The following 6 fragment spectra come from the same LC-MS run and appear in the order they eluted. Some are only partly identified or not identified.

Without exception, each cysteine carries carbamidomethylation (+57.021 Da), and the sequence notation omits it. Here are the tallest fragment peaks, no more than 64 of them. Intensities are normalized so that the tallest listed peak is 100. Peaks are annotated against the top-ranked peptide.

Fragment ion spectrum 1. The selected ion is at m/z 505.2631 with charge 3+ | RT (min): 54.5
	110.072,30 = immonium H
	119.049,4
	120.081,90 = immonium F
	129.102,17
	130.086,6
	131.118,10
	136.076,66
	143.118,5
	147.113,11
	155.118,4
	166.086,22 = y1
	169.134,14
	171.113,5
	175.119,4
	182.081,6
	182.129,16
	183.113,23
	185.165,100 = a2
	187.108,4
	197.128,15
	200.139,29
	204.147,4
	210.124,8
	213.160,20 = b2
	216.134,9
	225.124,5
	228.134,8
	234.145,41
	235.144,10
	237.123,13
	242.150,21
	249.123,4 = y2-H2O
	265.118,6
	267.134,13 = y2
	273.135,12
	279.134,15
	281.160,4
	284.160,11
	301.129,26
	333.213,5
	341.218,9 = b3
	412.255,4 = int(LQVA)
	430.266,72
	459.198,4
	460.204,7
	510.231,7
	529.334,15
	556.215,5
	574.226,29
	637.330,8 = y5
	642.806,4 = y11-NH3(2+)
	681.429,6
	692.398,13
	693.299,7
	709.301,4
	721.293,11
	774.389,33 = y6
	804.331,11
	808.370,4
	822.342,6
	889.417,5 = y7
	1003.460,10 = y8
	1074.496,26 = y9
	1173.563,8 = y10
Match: VLQVANDHRDVTF - secure
PTMs: none
Termini: one end was not made by the enzyme

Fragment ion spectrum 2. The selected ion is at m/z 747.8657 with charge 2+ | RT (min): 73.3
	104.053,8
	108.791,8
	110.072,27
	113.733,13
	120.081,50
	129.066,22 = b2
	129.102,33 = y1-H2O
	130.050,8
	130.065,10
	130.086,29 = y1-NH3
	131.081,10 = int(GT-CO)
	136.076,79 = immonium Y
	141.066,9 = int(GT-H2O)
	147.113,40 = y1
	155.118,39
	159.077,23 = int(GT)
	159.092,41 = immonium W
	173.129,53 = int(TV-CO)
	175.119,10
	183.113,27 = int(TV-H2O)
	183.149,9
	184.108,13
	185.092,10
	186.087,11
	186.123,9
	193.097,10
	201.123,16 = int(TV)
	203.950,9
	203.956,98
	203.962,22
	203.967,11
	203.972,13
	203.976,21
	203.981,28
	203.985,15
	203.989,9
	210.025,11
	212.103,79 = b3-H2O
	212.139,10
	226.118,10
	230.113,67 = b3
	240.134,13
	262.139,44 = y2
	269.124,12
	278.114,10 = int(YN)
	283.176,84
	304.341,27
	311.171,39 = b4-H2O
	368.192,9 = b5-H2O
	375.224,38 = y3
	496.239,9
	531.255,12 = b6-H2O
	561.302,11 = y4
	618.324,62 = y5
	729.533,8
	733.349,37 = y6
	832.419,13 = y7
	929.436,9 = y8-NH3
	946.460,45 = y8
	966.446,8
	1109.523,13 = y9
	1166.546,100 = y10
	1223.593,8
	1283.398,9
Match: AGTVGYNVDGWLDK - secure
PTMs: none
Termini: one end was not made by the enzyme

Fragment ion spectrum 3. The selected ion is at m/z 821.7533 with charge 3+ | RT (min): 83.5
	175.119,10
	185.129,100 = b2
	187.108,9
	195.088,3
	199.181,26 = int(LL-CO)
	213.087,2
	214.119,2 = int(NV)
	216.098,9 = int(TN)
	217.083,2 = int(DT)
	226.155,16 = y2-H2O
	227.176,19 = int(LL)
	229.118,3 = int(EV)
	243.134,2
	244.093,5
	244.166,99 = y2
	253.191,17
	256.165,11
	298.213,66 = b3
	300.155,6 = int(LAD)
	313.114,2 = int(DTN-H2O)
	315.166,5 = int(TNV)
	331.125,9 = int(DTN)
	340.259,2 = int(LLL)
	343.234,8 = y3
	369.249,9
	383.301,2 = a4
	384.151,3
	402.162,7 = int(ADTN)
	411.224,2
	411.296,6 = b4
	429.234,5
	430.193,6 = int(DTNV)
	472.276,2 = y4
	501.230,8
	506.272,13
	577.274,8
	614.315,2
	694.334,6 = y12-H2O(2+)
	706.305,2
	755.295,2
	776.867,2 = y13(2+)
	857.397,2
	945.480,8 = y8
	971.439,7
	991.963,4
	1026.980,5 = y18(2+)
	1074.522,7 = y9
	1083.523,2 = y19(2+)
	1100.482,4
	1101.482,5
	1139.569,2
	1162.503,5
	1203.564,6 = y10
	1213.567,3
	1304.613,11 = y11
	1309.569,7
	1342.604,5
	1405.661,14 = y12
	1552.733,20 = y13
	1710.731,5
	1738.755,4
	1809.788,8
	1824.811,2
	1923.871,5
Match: ALLLADTNVFTTEEGMREEVPK - favoured

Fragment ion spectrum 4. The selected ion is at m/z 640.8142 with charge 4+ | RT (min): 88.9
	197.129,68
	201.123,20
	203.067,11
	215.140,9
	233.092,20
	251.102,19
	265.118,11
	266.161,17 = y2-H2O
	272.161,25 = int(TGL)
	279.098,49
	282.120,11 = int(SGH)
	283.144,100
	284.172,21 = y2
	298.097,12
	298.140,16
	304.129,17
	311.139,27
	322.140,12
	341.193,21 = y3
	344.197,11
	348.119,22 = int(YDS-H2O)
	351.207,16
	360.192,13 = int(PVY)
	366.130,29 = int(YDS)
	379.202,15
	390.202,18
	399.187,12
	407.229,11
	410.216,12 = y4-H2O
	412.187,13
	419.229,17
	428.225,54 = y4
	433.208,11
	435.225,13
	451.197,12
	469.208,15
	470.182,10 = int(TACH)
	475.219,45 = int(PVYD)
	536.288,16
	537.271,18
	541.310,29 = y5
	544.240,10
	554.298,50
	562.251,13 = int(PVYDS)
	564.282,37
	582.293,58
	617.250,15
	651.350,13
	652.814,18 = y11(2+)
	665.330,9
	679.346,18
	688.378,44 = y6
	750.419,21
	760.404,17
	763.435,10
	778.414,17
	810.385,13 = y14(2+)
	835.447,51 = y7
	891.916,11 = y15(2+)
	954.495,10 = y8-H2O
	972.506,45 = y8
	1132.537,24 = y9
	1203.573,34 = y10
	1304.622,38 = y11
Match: (+26)-FHTGLPVYDSITACHFFISGHK - favoured

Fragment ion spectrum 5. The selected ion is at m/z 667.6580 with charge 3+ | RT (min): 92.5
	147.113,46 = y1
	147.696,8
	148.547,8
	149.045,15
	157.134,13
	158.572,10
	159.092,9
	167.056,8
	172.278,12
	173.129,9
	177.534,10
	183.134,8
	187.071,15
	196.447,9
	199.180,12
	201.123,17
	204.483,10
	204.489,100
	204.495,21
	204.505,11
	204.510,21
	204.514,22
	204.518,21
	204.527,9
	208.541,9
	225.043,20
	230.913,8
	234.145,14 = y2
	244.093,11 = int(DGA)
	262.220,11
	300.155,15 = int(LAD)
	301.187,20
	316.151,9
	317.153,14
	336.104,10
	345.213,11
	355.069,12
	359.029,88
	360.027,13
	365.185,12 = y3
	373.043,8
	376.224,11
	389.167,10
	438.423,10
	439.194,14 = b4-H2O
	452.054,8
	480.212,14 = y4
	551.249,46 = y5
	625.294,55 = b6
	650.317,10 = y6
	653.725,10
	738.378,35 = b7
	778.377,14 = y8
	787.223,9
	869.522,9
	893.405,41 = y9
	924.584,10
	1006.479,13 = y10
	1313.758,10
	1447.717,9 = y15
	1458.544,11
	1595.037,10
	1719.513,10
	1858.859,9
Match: QNVDPALADALDGAVADMSK - favoured

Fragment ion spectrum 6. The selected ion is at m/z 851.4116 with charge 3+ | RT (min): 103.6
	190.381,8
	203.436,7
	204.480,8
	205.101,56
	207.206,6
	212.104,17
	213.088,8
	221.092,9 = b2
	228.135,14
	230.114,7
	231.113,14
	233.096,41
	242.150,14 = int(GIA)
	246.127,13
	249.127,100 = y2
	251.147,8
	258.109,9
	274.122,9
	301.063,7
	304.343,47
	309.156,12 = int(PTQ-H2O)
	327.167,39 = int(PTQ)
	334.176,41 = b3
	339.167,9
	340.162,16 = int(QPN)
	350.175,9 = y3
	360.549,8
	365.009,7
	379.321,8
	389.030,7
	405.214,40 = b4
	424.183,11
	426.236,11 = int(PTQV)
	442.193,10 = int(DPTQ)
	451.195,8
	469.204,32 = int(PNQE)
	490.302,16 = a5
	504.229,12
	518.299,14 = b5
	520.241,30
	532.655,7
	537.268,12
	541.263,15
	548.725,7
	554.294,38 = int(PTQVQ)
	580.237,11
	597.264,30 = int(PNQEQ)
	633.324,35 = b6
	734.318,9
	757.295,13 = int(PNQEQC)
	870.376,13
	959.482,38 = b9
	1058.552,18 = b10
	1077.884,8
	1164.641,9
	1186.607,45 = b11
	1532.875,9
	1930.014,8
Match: YGIALDPTQVQPNQEQCLFTMV - probable
PTMs: only the fixed ones
Termini: one end was not made by the enzyme

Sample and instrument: Cleaved with trypsin. The experiment used Q Exactive as its mass spectrometer.